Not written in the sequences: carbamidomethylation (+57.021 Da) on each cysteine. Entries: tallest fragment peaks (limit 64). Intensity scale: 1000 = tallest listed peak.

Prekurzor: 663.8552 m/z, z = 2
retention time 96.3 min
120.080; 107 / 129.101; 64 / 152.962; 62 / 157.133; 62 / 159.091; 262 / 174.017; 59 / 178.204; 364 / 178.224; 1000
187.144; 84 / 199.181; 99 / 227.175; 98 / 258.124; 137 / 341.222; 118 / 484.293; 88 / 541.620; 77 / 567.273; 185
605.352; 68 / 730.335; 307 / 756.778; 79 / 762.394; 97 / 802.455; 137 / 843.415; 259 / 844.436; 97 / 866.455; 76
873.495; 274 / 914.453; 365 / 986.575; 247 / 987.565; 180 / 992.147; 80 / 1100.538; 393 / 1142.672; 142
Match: ILWALYFNMR (0.50); else LLWALYFNMR (0.50)
The I/L forms fit the peaks equally well.
What each peak is for the first candidate:
y4 567.27
y5 730.34
y6 843.42
y7 914.45
y8 1100.54
b2 227.18
b4 484.29
a2 199.18
imm(F) 120.08
imm(W) 159.09
Further peaks fit a co-eluting peptide: ALGVLAQLIWSR, 2+, precursor 663.90. Ions: y6 802.46, y7 873.50, y8 986.58, y10 1142.67

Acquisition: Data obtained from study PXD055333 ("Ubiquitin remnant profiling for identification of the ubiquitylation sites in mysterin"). The analysed material came from Homo sapiens. Experimental condition: strain: HEK293T; material: cells; genotype: mysterin RING finger and RZ finger mutant (H4014N/H4509A) overexpression; extract: K-ε-GG ubiquitin remnant peptide enrichment. Digestion was done with trypsin. The instrument in this experiment was Orbitrap Fusion Lumos; ions were fragmented by HCD.